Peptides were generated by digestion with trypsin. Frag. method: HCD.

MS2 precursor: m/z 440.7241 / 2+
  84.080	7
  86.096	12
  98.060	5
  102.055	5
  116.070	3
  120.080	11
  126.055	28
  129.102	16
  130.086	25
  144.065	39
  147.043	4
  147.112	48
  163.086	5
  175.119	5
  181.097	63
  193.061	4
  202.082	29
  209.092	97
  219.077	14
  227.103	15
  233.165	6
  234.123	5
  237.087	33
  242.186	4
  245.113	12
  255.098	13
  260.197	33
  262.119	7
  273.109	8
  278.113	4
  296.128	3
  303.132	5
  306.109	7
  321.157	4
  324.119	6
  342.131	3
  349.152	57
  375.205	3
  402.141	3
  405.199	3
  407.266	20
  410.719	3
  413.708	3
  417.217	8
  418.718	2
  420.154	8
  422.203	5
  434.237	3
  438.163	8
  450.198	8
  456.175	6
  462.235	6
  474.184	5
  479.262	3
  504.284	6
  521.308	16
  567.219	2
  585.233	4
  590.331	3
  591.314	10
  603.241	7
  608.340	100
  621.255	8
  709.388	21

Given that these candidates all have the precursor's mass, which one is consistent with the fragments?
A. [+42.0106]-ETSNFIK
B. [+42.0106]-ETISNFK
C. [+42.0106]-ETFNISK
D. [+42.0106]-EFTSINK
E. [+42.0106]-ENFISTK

Best fit: A
How many b and y ions match? 9 for A, 4 for B, 4 for C, 2 for D and 2 for E.

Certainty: 90%
Matched peaks: 84.080 is immonium K-17; 86.096 is immonium L/I; 102.055 is immonium E; 120.080 is immonium F; 129.102 is y(1)-18; 130.086 is y(1)-17; 144.065 is a(1); 147.112 is y(1); 202.082 is int(SN); 234.123 is int(NF-28); 242.186 is y(2)-18; 245.113 is a(2); 255.098 is b(2)-18; 260.197 is y(2); 262.119 is int(NF); 273.109 is b(2); 303.132 is int(TSN); 342.131 is b(3)-18; 349.152 is int(SNF); 375.205 is int(NFI); 407.266 is y(3); 450.198 is int(TSNF); 456.175 is b(4)-18; 462.235 is int(SNFI); 474.184 is b(4); 504.284 is y(4)-17; 521.308 is y(4); 590.331 is y(5)-18; 591.314 is y(5)-17; 603.241 is b(5)-18; 608.340 is y(5); 621.255 is b(5); 709.388 is y(6)